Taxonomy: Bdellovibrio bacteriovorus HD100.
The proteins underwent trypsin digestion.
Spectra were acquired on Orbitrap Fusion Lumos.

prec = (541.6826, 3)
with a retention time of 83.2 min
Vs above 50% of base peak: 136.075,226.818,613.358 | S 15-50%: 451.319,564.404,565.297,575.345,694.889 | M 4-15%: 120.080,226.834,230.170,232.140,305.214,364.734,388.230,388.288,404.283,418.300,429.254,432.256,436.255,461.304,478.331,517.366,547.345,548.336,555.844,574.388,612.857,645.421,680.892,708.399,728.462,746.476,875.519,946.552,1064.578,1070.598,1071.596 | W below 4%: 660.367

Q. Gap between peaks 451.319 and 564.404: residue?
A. The spacing comes out at 113.085. That corresponds to leucine or isoleucine (L/I), residue mass 113.084.

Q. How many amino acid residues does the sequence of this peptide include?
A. 10 amino acid residues.

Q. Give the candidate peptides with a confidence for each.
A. [TMTpro]-LVGATEALLK[TMTpro]
Posterior probability: 0.99

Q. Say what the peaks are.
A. 305.21 tag ion | 418.30 b1 | 451.32 y1 | 517.37 b2 | 564.40 y2 | 574.39 b3 | 645.42 b4 | 728.46 b5-H2O | 746.48 b5 | 875.52 b6 | 946.55 b7

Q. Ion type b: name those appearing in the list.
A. b1, b2, b3, b4, b5, b6 and b7.